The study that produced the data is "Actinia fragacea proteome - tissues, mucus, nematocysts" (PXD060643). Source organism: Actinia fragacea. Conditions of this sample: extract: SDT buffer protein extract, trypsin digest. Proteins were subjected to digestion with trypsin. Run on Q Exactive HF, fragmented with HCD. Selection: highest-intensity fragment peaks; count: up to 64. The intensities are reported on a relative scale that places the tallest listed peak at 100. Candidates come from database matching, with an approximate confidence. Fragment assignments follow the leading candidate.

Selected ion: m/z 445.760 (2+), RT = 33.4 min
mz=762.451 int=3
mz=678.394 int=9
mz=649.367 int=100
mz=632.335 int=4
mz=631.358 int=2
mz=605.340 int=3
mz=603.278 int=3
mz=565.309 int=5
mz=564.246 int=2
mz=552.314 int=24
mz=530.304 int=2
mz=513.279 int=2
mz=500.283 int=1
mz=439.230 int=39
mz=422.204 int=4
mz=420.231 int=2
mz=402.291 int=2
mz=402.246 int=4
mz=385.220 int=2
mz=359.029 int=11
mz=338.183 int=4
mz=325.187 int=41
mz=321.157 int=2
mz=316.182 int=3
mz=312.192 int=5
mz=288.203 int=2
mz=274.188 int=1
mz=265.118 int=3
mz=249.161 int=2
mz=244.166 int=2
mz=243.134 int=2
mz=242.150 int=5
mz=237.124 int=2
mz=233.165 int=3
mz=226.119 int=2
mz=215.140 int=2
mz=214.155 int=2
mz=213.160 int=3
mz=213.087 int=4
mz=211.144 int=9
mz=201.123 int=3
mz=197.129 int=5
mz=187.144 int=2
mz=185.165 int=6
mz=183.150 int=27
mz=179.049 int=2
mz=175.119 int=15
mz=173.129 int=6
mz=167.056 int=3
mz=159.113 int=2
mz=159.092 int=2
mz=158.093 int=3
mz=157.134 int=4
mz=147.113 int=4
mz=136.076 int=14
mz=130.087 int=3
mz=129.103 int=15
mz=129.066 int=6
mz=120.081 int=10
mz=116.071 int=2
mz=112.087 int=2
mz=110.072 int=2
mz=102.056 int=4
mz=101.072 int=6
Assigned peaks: [(175.119, "y1 +R"), (338.183, "y2 +Y"), (439.230, "y3 +T"), (552.314, "y4 +I"), (649.367, "y5 +P"), (325.187, "y5++"), (762.451, "y6 +L"), (129.066, "b2 +GA"), (242.150, "b3 +L"), (158.093, "y1-NH3"), (321.157, "y2-NH3"), (422.204, "y3-NH3"), (631.358, "y5-H2O"), (632.335, "y5-NH3"), (316.182, "y5-H2O++"), (101.072, "a2"), (214.155, "a3"), (183.150, "int(LP-CO)"), (187.144, "int(IT-CO)"), (197.129, "int(IT-H2O)"), (211.144, "int(LP)"), (215.140, "int(IT)"), (237.124, "int(TY-CO)"), (265.118, "int(TY)"), (312.192, "int(PIT)"), (112.087, "imm(R-NH3)"), (136.076, "imm(Y)")]
What it could be:
1) GALPITYR | very high
PTMs: none; Molecular formula: C41H67N11O11; Theoretical neutral mass: 889.5022 Da; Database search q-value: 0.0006; Source protein: glutamate carboxypeptidase II (LOC116287417, A0A6P8HBS9); Location: 338-345; Neutral mass: 889.505 Da